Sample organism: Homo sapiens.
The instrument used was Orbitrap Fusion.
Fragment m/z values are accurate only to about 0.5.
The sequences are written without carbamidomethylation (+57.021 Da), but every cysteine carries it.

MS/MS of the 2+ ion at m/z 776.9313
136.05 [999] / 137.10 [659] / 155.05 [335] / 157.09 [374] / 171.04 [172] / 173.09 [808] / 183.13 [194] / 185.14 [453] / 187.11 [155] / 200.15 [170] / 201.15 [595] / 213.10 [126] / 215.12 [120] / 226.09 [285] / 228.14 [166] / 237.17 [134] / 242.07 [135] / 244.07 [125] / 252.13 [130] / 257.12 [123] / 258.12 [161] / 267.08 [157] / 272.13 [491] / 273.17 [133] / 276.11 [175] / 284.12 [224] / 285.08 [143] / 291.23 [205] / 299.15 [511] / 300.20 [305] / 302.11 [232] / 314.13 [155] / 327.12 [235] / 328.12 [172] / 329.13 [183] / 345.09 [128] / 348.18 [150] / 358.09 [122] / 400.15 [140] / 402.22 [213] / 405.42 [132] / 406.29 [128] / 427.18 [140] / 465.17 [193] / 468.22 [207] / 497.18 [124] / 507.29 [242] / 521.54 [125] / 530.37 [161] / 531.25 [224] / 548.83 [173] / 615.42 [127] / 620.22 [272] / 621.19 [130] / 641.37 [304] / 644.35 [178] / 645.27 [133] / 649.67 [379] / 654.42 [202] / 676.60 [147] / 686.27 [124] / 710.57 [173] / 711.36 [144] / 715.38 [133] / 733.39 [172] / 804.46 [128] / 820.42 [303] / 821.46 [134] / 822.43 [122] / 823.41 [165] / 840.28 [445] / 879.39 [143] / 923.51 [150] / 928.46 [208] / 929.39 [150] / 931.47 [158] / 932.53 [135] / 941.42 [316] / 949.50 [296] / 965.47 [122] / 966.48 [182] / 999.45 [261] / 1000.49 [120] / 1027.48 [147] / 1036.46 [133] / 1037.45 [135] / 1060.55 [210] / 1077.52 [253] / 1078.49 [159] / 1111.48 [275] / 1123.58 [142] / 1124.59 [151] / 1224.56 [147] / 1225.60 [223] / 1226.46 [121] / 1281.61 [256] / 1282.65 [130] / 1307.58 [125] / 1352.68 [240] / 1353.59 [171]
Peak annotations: 155.05 = y(1) +K(+8.01), 291.23 = y(2) +K(+8.01), 507.29 = y(4) +TD, 620.22 = y(5) +L, 820.42 = y(7) +SI, 949.50 = y(8) +E, 1077.52 = y(9) +Q, 1224.56 = y(10) +F, 1281.61 = y(11) +G, 641.37 = y(11)++, 1352.68 = y(12) +A, 201.15 = b(2) +SL, 272.13 = b(3) +A, 329.13 = b(4) +G, 931.47 = y(8)-H2O, 1060.55 = y(9)-NH3, 183.13 = b(2)-H2O, 173.09 = a(2), 244.07 = a(3), 715.38 = y(6)-H2O or b(7)-H2O, 621.19 = y(5) isotope, 821.46 = y(7) isotope, 1078.49 = y(9) isotope, 1282.65 = y(11) isotope, 1353.59 = y(12) isotope
Likeliest peptide: SLAGFQESILTDK(+8.01)K(+8.01)
Estimated probability: 0.99
Other contenders: nothing close
Formula: C56[13C]12H113N13[15N]4O23
Monoisotopic mass: 1551.8479 Da
Mass error: +0.1 ppm
Matched intensity: 30%
Protein: Conserved oligomeric Golgi complex subunit 7 (COG7, P83436)
Protein positions: 509-522
Observed mass: 1551.848 Da